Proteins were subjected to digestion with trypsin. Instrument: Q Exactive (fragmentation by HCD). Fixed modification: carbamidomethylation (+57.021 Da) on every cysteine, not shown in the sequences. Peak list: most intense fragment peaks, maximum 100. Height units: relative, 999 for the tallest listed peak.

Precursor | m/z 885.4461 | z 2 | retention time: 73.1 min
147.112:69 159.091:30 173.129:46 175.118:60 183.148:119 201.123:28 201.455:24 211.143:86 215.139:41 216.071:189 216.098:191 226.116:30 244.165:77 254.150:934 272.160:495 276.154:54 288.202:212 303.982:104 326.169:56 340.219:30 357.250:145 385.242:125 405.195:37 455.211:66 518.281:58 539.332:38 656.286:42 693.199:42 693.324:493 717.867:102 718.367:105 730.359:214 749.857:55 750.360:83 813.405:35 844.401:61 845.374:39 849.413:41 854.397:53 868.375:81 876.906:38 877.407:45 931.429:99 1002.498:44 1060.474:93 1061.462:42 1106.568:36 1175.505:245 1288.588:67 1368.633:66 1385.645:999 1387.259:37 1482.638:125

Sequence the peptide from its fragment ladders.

The precursor's neutral mass is 1768.878 Da, given m/z 885.4461 and charge 2+.

y series from the C-terminal end, starting value H2O + H+ (19.018):
y1 147.112: +128.094 = K
y2 276.154: +129.042 = E
y3 405.195: +129.041 = E
y4 518.281: +113.086 = L/I
y6 730.359: +212.078 = possibly D + P
y7 844.401: +114.042 = N
y8 931.429: +87.028 = S
y9 1060.474: +129.045 = E
y10 1175.505: +115.031 = D
y11 1288.588: +113.083 = L/I
y12 1385.645: +97.057 = P
End of the y ladder to MH+: 384.24 = a stretch that the mass alone does not identify

b series, read from the N-terminus, starting from a proton (1.007):
b ion 272.160: +271.153 = a stretch that the mass alone does not identify
b ion 385.242: +113.082 = L/I

The steps fix (271.153 Da)LPLDESN(212.078 Da)LEEK, where a mass stands for residues that they leave open. L is written for L/I.

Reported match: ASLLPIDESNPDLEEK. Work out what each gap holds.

ASL weighs 271.153, for the gap of 271.153.
PD weighs 212.080, for the gap of 212.078.
Calculated mass 1768.873 Da; observed 1768.878 Da.

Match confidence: 0.99
Peaks accounted for: y12 (1385.645); b3-H2O (254.150); b3 (272.160); y12++ (693.324); y10 (1175.505); y6 (730.359); a4 (357.250); b4 (385.242); int(LP-CO) (183.148); y8 (931.429); y9 (1060.474); int(LP) (211.143); y13++ iso1 (750.360); a3 (244.165); y1 (147.112); y11 (1288.588); int(PIDE) (455.211); y12-NH3 (1368.633); y7 (844.401); y4 (518.281); int(PID) (326.169); y13++ (749.857); y2 (276.154); int(SL-CO) (173.129); int(PIDESN) (656.286); y3 (405.195); int(SL) (201.123)